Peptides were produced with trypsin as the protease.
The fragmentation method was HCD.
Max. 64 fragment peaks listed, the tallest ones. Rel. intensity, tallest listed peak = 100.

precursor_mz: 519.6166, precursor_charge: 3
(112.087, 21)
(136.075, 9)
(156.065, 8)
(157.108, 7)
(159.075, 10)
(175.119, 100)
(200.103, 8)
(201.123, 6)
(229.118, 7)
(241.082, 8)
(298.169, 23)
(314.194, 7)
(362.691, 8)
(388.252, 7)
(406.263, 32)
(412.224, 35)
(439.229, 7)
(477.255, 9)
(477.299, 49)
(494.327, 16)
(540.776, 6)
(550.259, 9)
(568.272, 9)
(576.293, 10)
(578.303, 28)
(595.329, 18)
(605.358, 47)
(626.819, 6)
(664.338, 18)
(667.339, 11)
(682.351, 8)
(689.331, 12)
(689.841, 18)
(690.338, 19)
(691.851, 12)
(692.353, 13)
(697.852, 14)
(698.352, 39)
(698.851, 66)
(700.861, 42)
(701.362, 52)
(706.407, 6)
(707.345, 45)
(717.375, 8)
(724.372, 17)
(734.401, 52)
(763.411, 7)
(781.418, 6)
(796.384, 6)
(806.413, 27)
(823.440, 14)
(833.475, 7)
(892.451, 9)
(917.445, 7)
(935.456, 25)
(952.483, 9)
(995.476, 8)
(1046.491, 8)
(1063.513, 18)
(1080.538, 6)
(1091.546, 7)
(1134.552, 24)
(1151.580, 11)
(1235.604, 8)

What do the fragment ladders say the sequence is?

Precursor m/z 519.6166 at 3+ works out to 1555.828 Da neutral mass.

y ions: C-terminus first, starting mass water plus a proton (19.018):
y1 175.119: +156.101 = R
y? 595.329: +420.210 = a stretch that the mass alone does not identify
y? 724.372: +129.043 = E
y? 823.440: +99.068 = V
y? 952.483: +129.043 = E
y? 1080.538: +128.055 = Q
y? 1151.580: +71.042 = A
The gap from the last y ion to the whole peptide (MH+) is 405.26, which corresponds to T with the terminal +304.21

Start at 1.007 (a proton) and follow the b series from the N-terminus:
b1 406.263: +405.256 = T with the terminal +304.21
b2 477.299: +71.036 = A
b3 605.358: +128.059 = Q
b4 734.401: +129.043 = E
b5 833.475: +99.074 = V

The steps fix (tmtpro)-TAQEVE{420.210}R, where a mass stands for residues that they leave open.

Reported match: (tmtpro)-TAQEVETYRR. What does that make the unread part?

Gap 420.210 -> TYR (420.212)
Calculated mass 1555.828 Da; observed 1555.828 Da.

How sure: 99%
Ion assignments:
112.087,imm R-NH3
136.075,imm Y
157.108,y_1-H2O
175.119,y_1
200.103,internal-AQ
201.123,internal-EV-CO
229.118,internal-EV
298.169,y_4++
314.194,y_2-NH3
362.691,y_5++
406.263,b_1
412.224,y_6++
477.255,y_3-NH3
477.299,b_2
540.776,y_8++
550.259,internal-ETYR
576.293,y_9++
578.303,y_4-NH3
595.329,y_4
605.358,b_3
706.407,a_4
707.345,y_5-NH3
717.375,b_4-NH3
724.372,y_5
734.401,b_4
806.413,y_6-NH3
823.440,y_6
833.475,b_5
935.456,y_7-NH3
952.483,y_7
1063.513,y_8-NH3
1080.538,y_8
1134.552,y_9-NH3
1151.580,y_9